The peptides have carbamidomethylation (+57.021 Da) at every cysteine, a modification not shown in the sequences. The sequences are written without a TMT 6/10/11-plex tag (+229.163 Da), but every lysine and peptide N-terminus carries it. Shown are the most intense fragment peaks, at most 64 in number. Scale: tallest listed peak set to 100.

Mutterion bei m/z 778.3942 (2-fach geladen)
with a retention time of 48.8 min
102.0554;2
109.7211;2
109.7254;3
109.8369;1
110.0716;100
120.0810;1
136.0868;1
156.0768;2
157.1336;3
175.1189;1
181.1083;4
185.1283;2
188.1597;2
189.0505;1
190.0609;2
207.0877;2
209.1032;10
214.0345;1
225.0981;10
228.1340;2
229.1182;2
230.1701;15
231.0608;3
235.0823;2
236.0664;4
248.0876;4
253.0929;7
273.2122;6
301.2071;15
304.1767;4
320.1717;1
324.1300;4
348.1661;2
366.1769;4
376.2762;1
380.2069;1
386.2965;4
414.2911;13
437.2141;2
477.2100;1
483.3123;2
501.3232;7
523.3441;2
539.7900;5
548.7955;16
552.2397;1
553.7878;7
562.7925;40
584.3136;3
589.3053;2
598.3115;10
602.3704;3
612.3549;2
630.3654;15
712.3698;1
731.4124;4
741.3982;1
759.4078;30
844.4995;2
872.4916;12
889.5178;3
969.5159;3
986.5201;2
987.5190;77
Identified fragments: {"248.0876": "y2", "301.2071": "b1", "414.2911": "b2", "501.3232": "b3", "630.3654": "b4", "759.4078": "b5", "872.4916": "b6", "987.5190": "b7", "562.7925": "b8(2+)", "598.3115": "b9(2+)", "231.0608": "y2-NH3", "552.2397": "y5-NH3", "483.3123": "b3-H2O", "612.3549": "b4-H2O", "741.3982": "b5-H2O", "969.5159": "b7-H2O", "553.7878": "b8-H2O(2+)", "589.3053": "b9-H2O(2+)", "273.2122": "a1", "386.2965": "a2", "602.3704": "a4", "731.4124": "a5", "844.4995": "a6", "157.1336": "int(AL-CO)", "181.1083": "int(HA-CO)", "185.1283": "int(AL)", "209.1032": "int(HA)", "225.0981": "int(DH-CO)", "228.1340": "int(LN)", "229.1182": "int(LD)", "253.0929": "int(DH)", "324.1300": "int(DHA)", "366.1769": "int(LDH)", "437.2141": "int(LDHA)", "102.0554": "immonium E", "110.0716": "immonium H", "230.1701": "cleaved tag"}
Interpretation: AISEELDHALND
Conf.: 0.99
Precursor mass error: +0.6 ppm | Share of listed intensity explained: 86% | Source protein: Tropomyosin alpha-1 chain (Tpm1, P58771) | Location: 269-280 | Species: Mus musculus | Observed mass: 1554.774 Da

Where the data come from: The sample originates from Mus musculus. Conditions of this sample: strain: C57BL/6 background; material: tibialis anterior muscle; health: mixed: healthy and Duchenne muscular dystrophy models; time: 16 weeks of age; multiplexed genotypes: wild type, mdx, mdx52 (3 mice each); fraction: IEF fraction 11. The sample was digested using trypsin. Instrument: Q Exactive, HCD.